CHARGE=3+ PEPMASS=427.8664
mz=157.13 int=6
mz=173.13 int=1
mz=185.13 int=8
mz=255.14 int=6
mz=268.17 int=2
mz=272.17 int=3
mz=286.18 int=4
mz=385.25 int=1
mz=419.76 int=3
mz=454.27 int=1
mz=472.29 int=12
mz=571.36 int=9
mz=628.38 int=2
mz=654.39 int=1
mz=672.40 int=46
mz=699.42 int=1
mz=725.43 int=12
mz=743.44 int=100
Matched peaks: nothing assigned
Sequences that fit:
1. TDWDAGFKEGR (uncertain, 60%)
Observed mass: 1280.577 Da

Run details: The sample was obtained from Mus musculus. The sample was digested using trypsin. The measurements used Orbitrap Exploris 480 as the mass spectrometer and HCD for fragmentation.